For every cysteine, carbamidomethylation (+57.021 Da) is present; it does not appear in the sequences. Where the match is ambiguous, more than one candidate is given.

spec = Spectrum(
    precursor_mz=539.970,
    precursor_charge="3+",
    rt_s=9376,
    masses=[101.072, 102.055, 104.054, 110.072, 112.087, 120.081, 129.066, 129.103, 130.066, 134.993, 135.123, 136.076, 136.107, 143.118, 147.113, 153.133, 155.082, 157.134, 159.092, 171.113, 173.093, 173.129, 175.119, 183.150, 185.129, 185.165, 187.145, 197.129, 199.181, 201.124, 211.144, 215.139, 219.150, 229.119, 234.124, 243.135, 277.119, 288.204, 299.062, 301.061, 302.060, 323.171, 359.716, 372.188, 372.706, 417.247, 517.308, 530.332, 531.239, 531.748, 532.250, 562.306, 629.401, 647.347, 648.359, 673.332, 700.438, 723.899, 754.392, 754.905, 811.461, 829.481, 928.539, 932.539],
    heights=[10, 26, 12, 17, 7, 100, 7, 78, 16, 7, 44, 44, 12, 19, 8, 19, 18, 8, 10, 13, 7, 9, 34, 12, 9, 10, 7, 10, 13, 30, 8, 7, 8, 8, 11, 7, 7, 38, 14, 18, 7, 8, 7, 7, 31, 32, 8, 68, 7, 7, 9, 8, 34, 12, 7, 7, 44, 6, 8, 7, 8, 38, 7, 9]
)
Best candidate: (+43.01)-KGGKEFVEAVLELR
Reliability: secure
Monoisotopic mass: 1616.8886 Da
Matched intensity: 40%
Cleavages seen: 8 of 13
Observed mass: 1616.888 Da
Order not fixed by the main ion series: G2-V7
Explained peaks:
mz,ion
175.12,y1
288.20,y2
417.25,y3
530.33,y4
629.40,y5
700.44,y6
829.48,y7
723.90,y13^2
811.46,y7-H2O
673.33,b6-NH3
372.19,internal GGKE
102.06,imm E
112.09,imm R-NH3
120.08,imm F

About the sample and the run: In terms of species, the sample is from Homo sapiens. Enzymatic digestion was performed using trypsin. Method used for fragmentation: HCD.